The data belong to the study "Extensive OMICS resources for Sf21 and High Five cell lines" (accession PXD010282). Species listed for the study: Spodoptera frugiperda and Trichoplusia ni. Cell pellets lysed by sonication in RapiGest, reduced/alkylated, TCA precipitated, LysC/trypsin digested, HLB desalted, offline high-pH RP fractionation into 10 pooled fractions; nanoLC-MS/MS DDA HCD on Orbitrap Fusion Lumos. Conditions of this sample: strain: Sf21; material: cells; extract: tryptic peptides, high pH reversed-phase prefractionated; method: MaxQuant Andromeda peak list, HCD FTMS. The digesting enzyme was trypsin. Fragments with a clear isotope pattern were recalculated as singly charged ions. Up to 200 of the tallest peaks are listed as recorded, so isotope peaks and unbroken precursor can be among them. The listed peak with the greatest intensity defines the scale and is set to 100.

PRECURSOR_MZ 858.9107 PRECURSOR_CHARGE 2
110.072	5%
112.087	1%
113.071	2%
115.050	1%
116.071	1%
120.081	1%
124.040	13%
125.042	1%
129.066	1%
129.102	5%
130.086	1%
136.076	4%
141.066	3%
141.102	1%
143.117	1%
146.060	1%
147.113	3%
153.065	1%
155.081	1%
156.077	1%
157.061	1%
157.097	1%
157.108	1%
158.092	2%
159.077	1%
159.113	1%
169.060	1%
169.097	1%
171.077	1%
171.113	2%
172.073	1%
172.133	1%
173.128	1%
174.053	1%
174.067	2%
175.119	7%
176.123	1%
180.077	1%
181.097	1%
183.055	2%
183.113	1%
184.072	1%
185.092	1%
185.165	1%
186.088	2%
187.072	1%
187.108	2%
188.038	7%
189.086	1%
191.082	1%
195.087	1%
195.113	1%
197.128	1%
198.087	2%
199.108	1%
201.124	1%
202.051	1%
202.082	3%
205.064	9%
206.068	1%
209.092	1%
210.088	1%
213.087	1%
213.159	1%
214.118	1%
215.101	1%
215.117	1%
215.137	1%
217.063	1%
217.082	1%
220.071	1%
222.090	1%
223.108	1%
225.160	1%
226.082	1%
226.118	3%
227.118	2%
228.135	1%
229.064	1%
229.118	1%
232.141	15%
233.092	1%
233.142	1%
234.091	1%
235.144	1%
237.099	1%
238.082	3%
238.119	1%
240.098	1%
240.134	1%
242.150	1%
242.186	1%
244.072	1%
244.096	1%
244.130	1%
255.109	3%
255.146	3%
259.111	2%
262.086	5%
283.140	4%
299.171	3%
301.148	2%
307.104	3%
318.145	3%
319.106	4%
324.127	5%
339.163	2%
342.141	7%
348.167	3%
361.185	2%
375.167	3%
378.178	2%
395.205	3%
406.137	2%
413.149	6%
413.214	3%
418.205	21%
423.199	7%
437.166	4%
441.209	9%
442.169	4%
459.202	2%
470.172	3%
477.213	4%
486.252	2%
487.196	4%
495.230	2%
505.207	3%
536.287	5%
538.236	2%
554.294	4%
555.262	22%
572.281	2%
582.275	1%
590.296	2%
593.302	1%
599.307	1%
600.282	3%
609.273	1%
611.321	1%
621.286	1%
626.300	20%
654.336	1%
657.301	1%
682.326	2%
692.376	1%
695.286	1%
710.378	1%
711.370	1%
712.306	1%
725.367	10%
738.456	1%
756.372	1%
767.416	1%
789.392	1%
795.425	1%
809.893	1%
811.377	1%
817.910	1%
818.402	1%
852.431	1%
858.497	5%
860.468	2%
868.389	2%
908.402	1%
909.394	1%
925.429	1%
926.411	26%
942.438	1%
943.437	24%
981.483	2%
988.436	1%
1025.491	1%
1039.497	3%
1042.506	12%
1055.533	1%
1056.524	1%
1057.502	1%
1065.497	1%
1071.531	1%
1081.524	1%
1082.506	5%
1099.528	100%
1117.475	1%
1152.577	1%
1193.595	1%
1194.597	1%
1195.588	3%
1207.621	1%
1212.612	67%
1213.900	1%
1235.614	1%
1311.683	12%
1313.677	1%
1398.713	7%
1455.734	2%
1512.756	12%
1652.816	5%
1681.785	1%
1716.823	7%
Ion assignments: Imm-H at 110.072; Imm-R-NH3 at 112.087; internal GG at 115.050; internal GV-CO at 129.102; b2-CH4SO at 141.066; internal LG-CO at 143.117; internal GV at 157.097; y1-H2O at 157.108; y1-NH3 at 158.092; internal GE-CO at 159.077; internal SV-CO at 159.113; internal GE-H2O at 169.060; internal SV-H2O at 169.097; internal LG at 171.113; y1 at 175.119; y1+i at 176.123; internal GGS-H2O at 184.072; internal VL-CO at 185.165; internal GE at 187.072; internal SV at 187.108; internal HG at 195.087; b3-CH4SO at 198.087; internal GGS at 202.082; b2 at 205.064; b2+i at 206.068; internal VL at 213.159; y2-NH3 at 215.117; internal GSV-H2O at 226.118; y2 at 232.141; y2+i at 233.142; a3 at 234.091; b3-H2O at 244.072; internal GSV at 244.130; b4-CH4SO at 255.109; b3 at 262.086; internal GGSV at 301.148; internal VW[+31.9898] at 318.145; b4 at 319.106; b5-CH4SO at 342.141; y3 at 361.185; internal GVW[+31.9898] at 375.167; b5 at 406.137; y4 at 418.205; b6-CH4SO at 441.209; a6 at 477.213; b6-H2O at 487.196; b6 at 505.207; y5-NH3 at 538.236; b7-CH4SO at 554.294; y5 at 555.262; b7-H2O at 600.282; y6-NH3 at 609.273; y6 at 626.300; b8-H2O at 657.301; b9-CH4SO at 710.378; y7 at 725.367; b9-H2O at 756.372; y8-H2O at 925.429; y8-NH3 at 926.411; y8 at 943.437; y9 at 1042.506; y10-H2O at 1081.524; y10-NH3 at 1082.506; y10 at 1099.528; y11-H2O at 1194.597; y11-NH3 at 1195.588; y11 at 1212.612; b13-CH4SO at 1235.614; y12 at 1311.683; y13 at 1398.713; y14 at 1455.734; y15 at 1512.756; precursor at 1716.823
Peptide call: GM[+15.9949]GGSVLGVW[+31.9898]VAHGEGR [highly likely]
Precursor neutral mass: 1715.807 Da